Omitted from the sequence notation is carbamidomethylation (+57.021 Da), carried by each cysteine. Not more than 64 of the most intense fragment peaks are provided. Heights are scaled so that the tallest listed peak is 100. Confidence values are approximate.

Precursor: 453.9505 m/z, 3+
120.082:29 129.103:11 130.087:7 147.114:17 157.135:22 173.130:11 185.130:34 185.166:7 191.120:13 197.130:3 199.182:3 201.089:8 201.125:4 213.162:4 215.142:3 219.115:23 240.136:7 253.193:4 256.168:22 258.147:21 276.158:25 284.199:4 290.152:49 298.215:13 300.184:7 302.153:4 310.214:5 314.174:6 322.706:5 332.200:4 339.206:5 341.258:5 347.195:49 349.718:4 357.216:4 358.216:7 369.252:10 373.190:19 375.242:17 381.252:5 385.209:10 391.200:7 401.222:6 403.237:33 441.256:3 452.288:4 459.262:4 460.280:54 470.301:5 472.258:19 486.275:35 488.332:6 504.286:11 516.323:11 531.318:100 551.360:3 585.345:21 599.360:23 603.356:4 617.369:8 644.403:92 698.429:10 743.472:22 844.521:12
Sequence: FAALITVLALAEK
Confidence: almost certain, 99%
Formula: C65H110N14O17 | Precursor mass error: +9.1 ppm | Intensity explained: 79% | Backbone bonds with an ion: 11 of 12 | Protein's organism: Homo sapiens | Measured neutral mass: 1358.830 Da | Residues whose order the peaks leave open: F1-A2
Interpreted peaks:
120.082 29 imm F
129.103 11 y1-H2O
130.087 7 y1-NH3
147.114 17 y1
157.135 22 int. AL-CO
173.130 11 int. TV-CO
185.130 34 int. AL
185.166 7 int. VL-CO
191.120 13 a2
197.130 3 int. IT-H2O
199.182 3 ?
201.089 8 int. AE
201.125 4 int. TV
213.162 4 int. VL
215.142 3 int. IT
219.115 23 b2
240.136 7 ?
253.193 4 ?
256.168 22 int. AAL
258.147 21 y2-H2O
276.158 25 y2
284.199 4 int. VLA
290.152 49 b3
298.215 13 int. ALI
300.184 7 ?
302.153 4 ?
310.214 5 ?
314.174 6 int. LAE
322.706 5 y6 2+
332.200 4 ?
339.206 5 ?
341.258 5 ?
347.195 49 y3
349.718 4 ?
357.216 4 ?
358.216 7 ?
369.252 10 int. AALI
373.190 19 ?
375.242 17 a4
381.252 5 ?
385.209 10 int. ALAE
391.200 7 ?
401.222 6 ?
403.237 33 b4
441.256 3 ?
452.288 4 ?
459.262 4 ?
460.280 54 y4
470.301 5 y9-H2O 2+
472.258 19 ?
486.275 35 ?
488.332 6 ?
504.286 11 ?
516.323 11 b5
531.318 100 y5
551.360 3 ?
585.345 21 ?
599.360 23 b6-H2O
603.356 4 ?
617.369 8 b6
644.403 92 y6
698.429 10 b7-H2O
743.472 22 y7
844.521 12 y8

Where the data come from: organism=Homo sapiens. For digestion, trypsin was used. Spectra were acquired by HCD fragmentation.